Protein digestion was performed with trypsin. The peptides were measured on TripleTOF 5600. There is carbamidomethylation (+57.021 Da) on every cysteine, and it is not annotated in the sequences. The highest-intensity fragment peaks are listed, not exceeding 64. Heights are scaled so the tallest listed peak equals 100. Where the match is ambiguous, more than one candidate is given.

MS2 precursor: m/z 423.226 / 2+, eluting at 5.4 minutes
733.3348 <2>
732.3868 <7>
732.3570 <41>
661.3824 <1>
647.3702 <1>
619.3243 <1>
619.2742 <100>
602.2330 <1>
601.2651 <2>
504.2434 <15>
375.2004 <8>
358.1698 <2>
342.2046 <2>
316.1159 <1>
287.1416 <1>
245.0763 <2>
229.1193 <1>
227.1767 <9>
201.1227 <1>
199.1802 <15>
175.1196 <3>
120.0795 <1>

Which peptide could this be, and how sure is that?
ILDEAER, 0.99

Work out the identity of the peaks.
* 619.2742 = y5
* 732.3570 = y6
* 199.1802 = a2
* 504.2434 = y4
* 227.1767 = b2
* 375.2004 = y3
* 175.1196 = y1
* 342.2046 = b3
* 601.2651 = y5-H2O
* 358.1698 = y3-NH3
* 245.0763 = DE internal
* 201.1227 = LD-CO internal
* 229.1193 = LD internal
* 316.1159 = DEA internal

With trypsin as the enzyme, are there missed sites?
No missed sites.

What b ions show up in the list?
b2 and b3.

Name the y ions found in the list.
y1, y3, y4, y5 and y6.

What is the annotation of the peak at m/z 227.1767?
m/z 227.1767: b2, the first 2 residues (IL), charge 1+.